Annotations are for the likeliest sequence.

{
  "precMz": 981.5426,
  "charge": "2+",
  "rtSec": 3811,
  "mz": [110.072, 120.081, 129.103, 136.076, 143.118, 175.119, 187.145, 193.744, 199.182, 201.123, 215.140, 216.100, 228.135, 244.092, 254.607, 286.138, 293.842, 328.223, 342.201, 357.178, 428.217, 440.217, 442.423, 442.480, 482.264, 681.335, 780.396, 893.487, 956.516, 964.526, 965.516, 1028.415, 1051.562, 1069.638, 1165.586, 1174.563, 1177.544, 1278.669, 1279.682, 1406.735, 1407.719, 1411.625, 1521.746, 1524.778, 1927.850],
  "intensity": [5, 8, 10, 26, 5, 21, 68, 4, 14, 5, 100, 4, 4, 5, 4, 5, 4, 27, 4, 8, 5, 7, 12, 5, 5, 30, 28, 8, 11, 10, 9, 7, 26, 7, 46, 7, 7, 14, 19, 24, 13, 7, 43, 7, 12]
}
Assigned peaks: 215.140 = b2; 187.145 = a2; 1165.586 = y11; 1521.746 = y15; 681.335 = y6; 780.396 = y7; 328.223 = b3; 136.076 = Imm-Y; 1051.562 = y10; 1406.735 = y14; 175.119 = y1; 1279.682 = y12 isotope; 1278.669 = y12; 964.526 = y9; 357.178 = int. IDGA; 893.487 = y8; 244.092 = int. DGA; 286.138 = int. IDG; 228.135 = int. LN; 342.201 = int. IID
ID: TIIIDGALNSAIVGQSAYR
Probability: 0.99
Also possible: n/a
Modifications: none
Monoisotopic mass: 1961.0582 Da
Matched intensity: 74%
Bond coverage: 12 of 18
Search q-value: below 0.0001
From protein: Aldehyde-alcohol dehydrogenase (adhE, A0A0B7H3C5)
Neutral mass: 1961.071 Da
Order not shown by the fragments: T1-I2, G6-A7, G14-Y18

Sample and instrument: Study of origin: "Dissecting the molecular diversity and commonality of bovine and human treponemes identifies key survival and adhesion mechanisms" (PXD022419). Conditions of this sample: material: cell pellet. Enzyme: trypsin. Note that the instrument was Q Exactive.